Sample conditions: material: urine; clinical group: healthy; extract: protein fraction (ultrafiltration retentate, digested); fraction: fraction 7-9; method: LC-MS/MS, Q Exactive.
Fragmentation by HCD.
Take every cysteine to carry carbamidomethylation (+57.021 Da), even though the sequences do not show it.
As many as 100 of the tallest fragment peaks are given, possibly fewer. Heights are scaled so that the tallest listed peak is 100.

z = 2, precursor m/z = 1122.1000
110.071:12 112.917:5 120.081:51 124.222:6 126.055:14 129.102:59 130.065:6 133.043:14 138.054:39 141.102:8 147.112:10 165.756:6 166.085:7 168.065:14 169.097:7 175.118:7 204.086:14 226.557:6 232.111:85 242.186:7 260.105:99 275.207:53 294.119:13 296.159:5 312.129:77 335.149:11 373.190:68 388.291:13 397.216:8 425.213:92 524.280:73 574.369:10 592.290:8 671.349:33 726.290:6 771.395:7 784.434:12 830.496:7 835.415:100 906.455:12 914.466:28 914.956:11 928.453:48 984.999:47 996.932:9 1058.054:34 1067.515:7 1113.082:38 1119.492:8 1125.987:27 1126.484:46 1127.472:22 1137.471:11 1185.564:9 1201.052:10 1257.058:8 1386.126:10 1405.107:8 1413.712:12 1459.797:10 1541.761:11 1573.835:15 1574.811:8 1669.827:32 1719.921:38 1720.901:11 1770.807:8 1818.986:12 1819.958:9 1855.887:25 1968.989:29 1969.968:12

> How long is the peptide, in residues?
Residue count: 18.

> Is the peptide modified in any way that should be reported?
The answer is no.

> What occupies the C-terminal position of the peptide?
Lysine, i.e. K.

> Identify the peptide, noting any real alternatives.
SSHLVFINTREEQQWIKK (99%)

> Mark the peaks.
m/z 110.071: H immonium
m/z 120.081: F immonium
m/z 129.102: y1-H2O
m/z 147.112: y1
m/z 242.186: IK internal
m/z 275.207: y2
m/z 294.119: b3-H2O
m/z 312.129: b3
m/z 388.291: y3
m/z 397.216: a4
m/z 425.213: b4
m/z 524.280: b5
m/z 574.369: y4
m/z 671.349: b6
m/z 771.395: b13++
m/z 784.434: b7
m/z 830.496: y6
m/z 835.415: b14++
m/z 928.453: b15++
m/z 984.999: b16++
m/z 1113.082: parent-H2O++
m/z 1413.712: b12
m/z 1541.761: b13
m/z 1669.827: b14
m/z 1719.921: y13
m/z 1818.986: y14
m/z 1855.887: b15
m/z 1968.989: b16

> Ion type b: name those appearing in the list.
b3, b4, b5, b6, b7, b12, b13, b14, b15 and b16.

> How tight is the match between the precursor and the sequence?
The calculated m/z equals 1122.1002; accordingly, the error equals -0.2 ppm.